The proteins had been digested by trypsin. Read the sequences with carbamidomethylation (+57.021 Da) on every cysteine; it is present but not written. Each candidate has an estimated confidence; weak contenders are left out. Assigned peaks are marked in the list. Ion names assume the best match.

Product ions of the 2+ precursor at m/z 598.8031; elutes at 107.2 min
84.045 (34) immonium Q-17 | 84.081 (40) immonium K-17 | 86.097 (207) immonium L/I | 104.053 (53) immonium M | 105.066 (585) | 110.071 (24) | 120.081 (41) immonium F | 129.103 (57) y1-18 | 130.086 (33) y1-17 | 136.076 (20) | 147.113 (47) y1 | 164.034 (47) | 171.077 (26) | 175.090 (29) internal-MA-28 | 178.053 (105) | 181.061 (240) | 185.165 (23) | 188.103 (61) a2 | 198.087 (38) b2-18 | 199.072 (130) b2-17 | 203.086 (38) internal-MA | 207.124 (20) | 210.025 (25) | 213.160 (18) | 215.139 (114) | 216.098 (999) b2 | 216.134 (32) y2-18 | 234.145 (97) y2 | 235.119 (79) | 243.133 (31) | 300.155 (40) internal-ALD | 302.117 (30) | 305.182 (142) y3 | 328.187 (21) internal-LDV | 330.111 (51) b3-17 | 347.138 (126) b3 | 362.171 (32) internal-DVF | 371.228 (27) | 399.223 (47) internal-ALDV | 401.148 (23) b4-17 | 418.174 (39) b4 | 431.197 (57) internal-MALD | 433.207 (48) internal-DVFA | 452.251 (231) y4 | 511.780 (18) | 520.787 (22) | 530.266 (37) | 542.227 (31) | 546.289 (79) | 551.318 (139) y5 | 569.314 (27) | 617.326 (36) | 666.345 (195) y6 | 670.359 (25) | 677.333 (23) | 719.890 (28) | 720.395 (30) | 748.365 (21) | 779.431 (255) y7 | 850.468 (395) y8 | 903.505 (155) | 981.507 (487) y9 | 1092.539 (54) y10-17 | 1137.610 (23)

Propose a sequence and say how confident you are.
SQMALDVFASK
Est. probability: 0.99

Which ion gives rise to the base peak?
The peak at m/z 216.098 belongs to b2, i.e. the first 2 residues (SQ), charge 1+.

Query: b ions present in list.
b2, b3 and b4.

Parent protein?
Acetate kinase (ackA, Q931P6), residues 297 to 307.

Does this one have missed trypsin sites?
There are none.